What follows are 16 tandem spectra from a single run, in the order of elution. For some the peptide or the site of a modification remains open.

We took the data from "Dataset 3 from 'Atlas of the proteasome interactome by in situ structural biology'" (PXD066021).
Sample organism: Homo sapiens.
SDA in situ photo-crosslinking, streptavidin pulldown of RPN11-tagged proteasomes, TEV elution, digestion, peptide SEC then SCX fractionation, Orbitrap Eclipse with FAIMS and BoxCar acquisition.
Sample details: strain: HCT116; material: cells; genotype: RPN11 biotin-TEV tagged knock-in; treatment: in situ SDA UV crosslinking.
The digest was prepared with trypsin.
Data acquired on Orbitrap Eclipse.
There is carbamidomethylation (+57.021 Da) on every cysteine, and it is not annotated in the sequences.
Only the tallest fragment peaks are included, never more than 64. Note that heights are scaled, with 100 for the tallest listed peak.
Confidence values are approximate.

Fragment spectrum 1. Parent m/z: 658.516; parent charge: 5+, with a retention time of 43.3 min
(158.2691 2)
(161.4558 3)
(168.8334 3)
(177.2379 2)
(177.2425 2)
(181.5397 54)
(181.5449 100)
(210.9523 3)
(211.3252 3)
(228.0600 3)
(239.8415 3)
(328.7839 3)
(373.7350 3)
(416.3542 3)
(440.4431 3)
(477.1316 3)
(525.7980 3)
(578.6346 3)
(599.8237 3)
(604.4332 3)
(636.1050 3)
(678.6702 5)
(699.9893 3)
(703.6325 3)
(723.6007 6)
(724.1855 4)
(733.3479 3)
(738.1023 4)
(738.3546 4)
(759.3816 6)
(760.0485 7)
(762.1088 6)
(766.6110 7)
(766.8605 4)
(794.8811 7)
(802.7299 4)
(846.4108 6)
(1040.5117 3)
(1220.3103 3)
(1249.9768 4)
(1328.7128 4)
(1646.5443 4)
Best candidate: unknown

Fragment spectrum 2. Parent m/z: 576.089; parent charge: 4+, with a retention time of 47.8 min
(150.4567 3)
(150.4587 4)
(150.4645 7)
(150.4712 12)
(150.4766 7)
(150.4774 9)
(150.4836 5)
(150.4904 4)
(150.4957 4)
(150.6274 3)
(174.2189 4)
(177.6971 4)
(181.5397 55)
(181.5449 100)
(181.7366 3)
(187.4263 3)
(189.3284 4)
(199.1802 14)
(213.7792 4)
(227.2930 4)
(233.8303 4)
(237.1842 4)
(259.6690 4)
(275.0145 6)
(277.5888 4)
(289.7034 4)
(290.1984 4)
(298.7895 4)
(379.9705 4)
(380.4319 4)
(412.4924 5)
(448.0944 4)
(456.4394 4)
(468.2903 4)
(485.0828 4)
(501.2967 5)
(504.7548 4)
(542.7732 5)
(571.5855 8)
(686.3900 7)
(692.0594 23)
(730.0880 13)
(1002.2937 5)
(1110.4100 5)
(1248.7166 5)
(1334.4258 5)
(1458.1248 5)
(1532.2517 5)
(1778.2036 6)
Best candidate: unassigned

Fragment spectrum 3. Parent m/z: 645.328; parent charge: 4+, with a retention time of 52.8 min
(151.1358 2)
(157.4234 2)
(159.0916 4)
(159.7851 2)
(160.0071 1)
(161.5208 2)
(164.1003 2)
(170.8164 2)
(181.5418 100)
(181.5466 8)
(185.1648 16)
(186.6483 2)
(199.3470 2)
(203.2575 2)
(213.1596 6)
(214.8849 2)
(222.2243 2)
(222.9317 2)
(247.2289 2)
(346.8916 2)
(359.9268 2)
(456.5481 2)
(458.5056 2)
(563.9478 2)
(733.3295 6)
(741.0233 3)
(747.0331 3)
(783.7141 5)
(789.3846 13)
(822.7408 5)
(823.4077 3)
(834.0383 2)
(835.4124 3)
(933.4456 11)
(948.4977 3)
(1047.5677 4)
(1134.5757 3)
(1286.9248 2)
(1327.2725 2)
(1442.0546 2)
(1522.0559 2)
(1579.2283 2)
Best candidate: IVGAPMHDLLLWNNATVTTCHSK
Match probability: 60%
Other possibilities: another sequence or form, probability 40%
Ions assigned: 159.0916 (Imm-W), 185.1648 (a2), 213.1596 (b2), 733.3295 (y6), 789.3846 (y21+++), 933.4456 (y8), 1047.5677 (b10)

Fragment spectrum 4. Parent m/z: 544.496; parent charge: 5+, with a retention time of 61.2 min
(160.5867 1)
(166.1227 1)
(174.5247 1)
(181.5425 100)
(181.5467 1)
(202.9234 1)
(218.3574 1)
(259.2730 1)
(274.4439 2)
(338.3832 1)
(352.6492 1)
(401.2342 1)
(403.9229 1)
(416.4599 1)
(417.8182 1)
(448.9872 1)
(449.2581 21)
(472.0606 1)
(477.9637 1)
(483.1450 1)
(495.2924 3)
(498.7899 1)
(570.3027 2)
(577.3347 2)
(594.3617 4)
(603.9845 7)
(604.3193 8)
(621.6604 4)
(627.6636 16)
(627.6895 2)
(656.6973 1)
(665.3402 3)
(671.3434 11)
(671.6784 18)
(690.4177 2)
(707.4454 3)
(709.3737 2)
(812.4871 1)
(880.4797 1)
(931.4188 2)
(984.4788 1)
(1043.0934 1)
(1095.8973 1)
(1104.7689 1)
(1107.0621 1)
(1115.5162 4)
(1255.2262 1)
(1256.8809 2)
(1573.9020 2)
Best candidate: unknown

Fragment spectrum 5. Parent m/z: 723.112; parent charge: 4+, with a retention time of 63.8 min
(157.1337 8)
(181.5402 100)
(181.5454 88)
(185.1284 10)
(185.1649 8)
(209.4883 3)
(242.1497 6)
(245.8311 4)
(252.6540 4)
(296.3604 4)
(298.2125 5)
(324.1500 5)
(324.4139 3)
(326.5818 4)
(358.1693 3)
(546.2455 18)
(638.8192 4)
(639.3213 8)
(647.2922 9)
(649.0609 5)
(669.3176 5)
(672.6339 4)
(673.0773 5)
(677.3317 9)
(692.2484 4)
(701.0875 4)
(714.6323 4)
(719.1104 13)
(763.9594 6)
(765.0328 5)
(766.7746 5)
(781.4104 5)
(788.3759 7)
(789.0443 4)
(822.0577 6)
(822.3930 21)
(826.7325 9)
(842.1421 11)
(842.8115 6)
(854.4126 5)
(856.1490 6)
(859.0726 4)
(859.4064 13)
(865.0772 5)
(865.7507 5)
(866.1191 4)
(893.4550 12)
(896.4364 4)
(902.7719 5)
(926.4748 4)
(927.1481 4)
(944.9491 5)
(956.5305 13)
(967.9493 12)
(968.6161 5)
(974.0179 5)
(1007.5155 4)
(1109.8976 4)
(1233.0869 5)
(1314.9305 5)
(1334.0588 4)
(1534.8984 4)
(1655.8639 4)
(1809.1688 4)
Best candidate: ALLQTASSLAPHMYEPHFNFATISDK
Match probability: 75%
Other possibilities: another sequence or form, probability 25%
Ions assigned: 157.1337 (a2), 185.1284 (b2), 298.2125 (b3), 638.8192 (y11++), 781.4104 (y7), 788.3759 (y21+++), 822.0577 (y22+++)

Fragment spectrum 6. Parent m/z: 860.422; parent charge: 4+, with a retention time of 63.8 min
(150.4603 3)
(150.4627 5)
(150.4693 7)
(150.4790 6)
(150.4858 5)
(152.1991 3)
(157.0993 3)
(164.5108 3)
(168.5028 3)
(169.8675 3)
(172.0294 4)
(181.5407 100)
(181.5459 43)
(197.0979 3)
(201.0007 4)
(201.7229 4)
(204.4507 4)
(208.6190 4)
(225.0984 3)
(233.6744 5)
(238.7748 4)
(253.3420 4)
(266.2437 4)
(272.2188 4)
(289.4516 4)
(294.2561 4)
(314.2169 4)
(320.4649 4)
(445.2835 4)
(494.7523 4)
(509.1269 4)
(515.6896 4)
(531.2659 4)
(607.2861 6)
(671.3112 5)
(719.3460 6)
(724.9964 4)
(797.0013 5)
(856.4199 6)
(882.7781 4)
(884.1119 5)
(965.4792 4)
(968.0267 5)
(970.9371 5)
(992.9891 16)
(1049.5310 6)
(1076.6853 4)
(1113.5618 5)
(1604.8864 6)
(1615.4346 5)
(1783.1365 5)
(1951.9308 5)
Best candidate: SSHYGGSLPNVNQIGSGLAEFQSPLHSPLDSSR
Match probability: 60%
Other possibilities: another sequence or form, probability 40%
Ions assigned: 607.2861 (b12++), 671.3112 (b13++), 719.3460 (b14-NH3++), 884.1119 (y25+++), 992.9891 (y19++), 1049.5310 (y20++), 1113.5618 (y21++)

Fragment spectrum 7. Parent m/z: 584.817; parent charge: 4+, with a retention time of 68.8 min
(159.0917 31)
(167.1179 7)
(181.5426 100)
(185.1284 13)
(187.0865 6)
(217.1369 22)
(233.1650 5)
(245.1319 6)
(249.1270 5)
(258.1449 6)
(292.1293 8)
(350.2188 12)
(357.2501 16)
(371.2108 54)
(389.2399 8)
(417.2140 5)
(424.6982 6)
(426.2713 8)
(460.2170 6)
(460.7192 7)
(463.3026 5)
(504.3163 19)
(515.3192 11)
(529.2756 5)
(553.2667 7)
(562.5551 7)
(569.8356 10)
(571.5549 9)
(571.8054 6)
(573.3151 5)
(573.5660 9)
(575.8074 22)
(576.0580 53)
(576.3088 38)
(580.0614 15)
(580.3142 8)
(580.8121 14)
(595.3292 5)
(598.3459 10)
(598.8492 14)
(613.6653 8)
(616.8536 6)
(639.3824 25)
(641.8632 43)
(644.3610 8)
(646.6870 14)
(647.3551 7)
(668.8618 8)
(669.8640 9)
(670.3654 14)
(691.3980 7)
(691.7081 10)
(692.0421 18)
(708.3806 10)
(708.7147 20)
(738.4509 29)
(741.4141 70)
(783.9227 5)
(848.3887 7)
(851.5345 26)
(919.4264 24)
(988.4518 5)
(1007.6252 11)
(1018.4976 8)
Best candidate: none found

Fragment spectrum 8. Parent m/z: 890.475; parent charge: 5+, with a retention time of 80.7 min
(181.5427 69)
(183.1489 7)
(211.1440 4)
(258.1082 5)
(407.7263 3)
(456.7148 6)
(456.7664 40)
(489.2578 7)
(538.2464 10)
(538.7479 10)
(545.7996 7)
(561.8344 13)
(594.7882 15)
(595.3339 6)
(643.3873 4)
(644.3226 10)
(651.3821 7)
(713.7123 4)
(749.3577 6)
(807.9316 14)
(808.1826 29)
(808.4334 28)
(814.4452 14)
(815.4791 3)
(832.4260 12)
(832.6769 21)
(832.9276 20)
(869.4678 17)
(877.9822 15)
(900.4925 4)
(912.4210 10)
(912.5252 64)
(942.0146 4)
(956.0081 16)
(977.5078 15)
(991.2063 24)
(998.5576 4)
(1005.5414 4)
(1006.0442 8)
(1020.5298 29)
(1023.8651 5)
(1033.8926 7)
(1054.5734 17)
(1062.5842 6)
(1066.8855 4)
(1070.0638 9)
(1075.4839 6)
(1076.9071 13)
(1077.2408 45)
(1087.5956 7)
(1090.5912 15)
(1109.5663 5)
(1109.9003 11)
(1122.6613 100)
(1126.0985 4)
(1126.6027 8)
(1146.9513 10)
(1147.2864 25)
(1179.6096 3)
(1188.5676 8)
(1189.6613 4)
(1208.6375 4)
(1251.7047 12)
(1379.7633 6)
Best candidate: none found

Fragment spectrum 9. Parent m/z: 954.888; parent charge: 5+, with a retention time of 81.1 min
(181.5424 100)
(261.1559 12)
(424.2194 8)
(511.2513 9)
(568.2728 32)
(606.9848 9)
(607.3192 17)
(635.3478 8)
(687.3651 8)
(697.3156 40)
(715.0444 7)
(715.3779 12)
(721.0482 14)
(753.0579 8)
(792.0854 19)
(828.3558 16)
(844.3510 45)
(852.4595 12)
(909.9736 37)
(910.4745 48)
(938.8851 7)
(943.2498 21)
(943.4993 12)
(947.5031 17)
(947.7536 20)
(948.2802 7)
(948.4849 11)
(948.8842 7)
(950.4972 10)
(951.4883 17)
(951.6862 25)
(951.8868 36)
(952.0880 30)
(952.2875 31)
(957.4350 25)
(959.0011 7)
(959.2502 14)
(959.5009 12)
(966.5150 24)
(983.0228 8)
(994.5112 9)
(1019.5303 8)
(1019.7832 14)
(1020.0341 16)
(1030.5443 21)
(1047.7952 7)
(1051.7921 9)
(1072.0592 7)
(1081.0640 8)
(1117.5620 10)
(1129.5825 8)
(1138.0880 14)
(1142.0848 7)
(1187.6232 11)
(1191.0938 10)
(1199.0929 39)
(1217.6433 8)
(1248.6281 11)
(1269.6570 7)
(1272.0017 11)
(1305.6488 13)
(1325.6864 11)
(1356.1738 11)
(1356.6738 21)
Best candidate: no reliable match

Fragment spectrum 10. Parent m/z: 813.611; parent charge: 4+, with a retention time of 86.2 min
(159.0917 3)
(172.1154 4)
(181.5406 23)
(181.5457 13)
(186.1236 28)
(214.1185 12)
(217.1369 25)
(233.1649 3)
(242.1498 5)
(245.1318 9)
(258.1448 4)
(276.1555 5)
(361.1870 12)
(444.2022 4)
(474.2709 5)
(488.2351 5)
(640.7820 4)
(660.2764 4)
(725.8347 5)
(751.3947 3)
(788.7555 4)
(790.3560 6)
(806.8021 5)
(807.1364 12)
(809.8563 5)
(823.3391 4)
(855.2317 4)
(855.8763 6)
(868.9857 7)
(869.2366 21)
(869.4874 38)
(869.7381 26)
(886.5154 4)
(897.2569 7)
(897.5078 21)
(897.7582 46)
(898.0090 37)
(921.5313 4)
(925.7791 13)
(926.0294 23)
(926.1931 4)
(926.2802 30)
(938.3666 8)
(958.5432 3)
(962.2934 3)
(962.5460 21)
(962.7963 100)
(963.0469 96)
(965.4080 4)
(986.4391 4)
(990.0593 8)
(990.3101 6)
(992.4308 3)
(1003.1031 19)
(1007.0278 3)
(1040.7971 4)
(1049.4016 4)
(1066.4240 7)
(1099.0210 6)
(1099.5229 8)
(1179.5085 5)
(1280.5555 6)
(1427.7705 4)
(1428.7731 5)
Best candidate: unknown

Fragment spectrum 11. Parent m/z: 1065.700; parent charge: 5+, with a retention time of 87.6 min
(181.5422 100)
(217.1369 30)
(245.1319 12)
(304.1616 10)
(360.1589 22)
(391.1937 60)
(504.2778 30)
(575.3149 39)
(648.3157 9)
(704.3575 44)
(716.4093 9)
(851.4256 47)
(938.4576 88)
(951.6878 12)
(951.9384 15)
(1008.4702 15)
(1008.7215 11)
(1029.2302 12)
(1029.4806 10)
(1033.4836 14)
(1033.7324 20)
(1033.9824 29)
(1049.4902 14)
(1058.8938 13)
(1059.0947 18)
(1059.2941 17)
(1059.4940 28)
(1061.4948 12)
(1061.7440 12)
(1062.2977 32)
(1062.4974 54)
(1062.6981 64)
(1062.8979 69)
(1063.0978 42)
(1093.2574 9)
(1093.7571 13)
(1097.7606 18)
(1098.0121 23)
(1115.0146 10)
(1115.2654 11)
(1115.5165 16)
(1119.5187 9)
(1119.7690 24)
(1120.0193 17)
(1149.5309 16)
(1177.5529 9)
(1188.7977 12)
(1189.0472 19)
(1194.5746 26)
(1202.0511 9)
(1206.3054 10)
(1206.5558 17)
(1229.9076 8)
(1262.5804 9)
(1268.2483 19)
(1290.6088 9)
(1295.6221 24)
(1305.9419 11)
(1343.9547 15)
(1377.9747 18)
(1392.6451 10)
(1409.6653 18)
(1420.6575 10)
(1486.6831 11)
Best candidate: unassigned

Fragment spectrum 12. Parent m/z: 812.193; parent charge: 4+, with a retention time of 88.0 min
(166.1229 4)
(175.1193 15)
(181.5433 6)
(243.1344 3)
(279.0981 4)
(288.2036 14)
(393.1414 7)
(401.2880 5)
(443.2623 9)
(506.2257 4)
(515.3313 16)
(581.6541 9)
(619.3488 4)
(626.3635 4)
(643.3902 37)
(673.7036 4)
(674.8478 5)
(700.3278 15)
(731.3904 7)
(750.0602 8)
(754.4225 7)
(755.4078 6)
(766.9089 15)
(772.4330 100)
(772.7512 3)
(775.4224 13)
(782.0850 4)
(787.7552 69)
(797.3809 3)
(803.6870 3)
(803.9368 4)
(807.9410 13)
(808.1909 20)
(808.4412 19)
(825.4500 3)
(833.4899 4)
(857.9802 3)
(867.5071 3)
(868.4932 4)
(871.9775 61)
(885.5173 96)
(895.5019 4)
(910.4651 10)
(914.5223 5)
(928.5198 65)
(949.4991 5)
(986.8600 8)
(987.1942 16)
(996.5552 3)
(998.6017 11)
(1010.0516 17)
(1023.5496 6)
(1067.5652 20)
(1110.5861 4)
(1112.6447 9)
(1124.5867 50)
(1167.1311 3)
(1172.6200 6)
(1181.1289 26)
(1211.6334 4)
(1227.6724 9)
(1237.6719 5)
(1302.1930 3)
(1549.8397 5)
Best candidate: unassigned

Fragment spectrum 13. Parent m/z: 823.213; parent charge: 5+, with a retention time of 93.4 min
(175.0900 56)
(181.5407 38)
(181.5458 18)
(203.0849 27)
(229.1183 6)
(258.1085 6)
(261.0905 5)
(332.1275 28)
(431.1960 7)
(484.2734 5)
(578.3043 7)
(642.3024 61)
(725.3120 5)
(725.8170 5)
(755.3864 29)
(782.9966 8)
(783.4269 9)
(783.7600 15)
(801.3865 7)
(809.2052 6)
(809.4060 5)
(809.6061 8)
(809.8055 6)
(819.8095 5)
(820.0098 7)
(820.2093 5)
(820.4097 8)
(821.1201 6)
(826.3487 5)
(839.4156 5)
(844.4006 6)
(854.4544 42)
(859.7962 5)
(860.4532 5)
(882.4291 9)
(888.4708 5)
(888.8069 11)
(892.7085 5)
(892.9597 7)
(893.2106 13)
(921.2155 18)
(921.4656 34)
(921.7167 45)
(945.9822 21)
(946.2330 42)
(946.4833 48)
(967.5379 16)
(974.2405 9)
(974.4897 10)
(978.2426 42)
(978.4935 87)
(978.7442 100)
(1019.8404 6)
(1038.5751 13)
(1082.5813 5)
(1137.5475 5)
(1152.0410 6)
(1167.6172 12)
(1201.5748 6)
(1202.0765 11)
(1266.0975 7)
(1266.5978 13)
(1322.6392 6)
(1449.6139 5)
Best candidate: AMEVDERPTEQYSDIGGLDKQIQELVEAIVLPM(+15.99)NHK
Match probability: 90%
Elemental formula: C177H287N47O61S2
Monoisotopic mass: 4111.0242 Da
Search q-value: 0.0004
Ions assigned: 175.0900 (a2), 203.0849 (b2), 332.1275 (b3), 431.1960 (b4), 484.2734 (y8++), 578.3043 (y5-CH4SO), 642.3024 (y5), 725.3120 (b12++), 725.8170 (b12++ 13C), 755.3864 (y6), 783.4269 (y21+++), 783.7600 (y21+++ 13C), 819.8095 (parent-NH3^5), 820.0098 (parent-NH3^5 13C), 820.2093 (parent-NH3^5 13C2), 820.4097 (parent-NH3^5 13C3), 821.1201 (y22+++), 826.3487 (b14++), 854.4544 (y7), 888.4708 (y24+++), 888.8069 (y24+++ 13C), 967.5379 (y8), 1038.5751 (y9), 1167.6172 (y10), 1322.6392 (b35+++)

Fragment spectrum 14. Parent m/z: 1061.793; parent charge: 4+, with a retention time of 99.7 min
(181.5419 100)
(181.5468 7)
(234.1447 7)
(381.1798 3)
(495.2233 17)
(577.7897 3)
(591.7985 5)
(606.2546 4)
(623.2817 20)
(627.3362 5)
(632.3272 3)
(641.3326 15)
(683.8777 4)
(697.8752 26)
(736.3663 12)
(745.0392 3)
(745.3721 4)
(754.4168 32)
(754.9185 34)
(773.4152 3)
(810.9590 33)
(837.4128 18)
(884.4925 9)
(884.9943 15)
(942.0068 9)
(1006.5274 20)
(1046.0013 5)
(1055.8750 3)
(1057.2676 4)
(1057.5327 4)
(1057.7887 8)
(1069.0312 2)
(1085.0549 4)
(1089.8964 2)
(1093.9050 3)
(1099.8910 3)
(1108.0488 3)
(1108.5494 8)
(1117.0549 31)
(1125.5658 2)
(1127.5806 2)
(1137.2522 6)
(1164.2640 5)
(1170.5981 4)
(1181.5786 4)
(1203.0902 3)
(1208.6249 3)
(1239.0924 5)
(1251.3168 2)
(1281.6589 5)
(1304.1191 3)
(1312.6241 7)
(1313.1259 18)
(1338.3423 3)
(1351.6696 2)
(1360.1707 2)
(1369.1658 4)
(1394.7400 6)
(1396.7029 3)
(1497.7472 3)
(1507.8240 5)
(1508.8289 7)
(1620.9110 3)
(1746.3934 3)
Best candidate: unknown

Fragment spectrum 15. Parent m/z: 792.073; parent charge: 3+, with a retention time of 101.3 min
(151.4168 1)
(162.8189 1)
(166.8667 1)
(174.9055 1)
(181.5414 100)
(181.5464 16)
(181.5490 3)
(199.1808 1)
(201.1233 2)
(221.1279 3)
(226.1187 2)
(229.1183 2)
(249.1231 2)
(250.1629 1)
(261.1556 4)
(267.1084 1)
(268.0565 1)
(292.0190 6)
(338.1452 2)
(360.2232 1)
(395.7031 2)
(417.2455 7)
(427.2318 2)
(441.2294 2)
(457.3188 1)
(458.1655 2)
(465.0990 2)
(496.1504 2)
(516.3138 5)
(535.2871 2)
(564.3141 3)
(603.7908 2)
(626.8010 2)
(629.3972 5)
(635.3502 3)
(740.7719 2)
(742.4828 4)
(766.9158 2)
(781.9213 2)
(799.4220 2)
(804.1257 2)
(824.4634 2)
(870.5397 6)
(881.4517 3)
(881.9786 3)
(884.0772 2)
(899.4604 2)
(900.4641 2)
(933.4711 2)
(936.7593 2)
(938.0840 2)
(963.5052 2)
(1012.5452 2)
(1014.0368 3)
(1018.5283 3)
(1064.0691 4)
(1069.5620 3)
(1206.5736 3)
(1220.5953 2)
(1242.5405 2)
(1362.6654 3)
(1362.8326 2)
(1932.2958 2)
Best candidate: unidentified

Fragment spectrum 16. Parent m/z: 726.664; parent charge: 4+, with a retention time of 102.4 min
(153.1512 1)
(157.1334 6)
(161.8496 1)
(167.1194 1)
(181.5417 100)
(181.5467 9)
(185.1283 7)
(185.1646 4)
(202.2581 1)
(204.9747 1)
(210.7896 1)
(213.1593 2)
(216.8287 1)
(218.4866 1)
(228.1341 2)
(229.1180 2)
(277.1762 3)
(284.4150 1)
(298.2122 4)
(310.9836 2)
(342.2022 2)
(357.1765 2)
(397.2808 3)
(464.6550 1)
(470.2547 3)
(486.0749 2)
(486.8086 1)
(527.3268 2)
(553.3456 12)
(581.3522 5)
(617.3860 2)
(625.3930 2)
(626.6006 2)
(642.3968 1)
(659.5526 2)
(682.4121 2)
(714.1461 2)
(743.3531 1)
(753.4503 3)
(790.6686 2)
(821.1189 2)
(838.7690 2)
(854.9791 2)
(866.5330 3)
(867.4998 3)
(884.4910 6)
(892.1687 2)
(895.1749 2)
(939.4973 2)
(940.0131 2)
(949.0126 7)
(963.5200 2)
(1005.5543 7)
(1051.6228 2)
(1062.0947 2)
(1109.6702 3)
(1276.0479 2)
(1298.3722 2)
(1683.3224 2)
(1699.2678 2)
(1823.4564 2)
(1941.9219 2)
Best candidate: none found